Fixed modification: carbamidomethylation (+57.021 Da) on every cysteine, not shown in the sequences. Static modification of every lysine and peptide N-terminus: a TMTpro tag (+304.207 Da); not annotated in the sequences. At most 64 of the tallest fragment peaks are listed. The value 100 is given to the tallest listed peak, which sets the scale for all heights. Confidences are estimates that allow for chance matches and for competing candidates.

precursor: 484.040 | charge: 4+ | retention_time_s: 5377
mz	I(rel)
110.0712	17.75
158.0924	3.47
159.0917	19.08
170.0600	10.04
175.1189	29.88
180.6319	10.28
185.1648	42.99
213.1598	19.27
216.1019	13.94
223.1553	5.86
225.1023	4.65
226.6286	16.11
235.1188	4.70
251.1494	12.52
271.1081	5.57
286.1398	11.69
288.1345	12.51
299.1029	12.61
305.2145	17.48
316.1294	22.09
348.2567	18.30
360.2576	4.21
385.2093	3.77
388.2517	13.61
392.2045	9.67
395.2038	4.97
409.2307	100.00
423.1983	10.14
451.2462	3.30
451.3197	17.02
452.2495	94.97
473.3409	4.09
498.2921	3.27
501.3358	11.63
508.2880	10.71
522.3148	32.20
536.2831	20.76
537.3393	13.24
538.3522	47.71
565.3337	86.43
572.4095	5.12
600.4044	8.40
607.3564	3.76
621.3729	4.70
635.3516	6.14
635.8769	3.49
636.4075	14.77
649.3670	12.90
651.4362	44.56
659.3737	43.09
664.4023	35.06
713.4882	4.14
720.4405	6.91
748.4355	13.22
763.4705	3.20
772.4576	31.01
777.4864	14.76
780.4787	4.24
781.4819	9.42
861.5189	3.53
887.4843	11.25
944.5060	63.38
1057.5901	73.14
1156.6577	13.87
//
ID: M[Oxidation]LVLVLGDLHIPHR
How sure: high
Other possibilities: none
PTMs: oxidation on M1
Share of listed intensity explained: 68%
Bond coverage: 12 of 13
Species: Rattus norvegicus
Stretches of unproven order: P12-H13
Fragment annotation:
110.0712  imm(H)
158.0924  y1-17
175.1189  y1
185.1648  LV-28 internal
213.1598  LV internal
223.1553  LH-28 internal
235.1188  PH internal
251.1494  LH internal
286.1398  LGD internal
305.2145  tag ion
385.2093  VLGD internal
392.2045  y3-17
409.2307  y3
423.1983  GDLH internal
452.2495  b1
501.3358  b2-64
522.3148  y4
537.3393  a2
565.3337  b2
600.4044  b3-64
636.4075  a3
659.3737  y5
664.4023  b3
713.4882  b4-64
772.4576  y6
777.4864  b4
887.4843  y7
944.5060  y8
1057.5901  y9
1156.6577  y10

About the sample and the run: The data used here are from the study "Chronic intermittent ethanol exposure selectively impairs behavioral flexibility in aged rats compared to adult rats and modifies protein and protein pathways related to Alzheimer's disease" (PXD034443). The sample under study is from Rattus norvegicus. Proteolysis: trypsin. These spectra were measured on Q Exactive HF.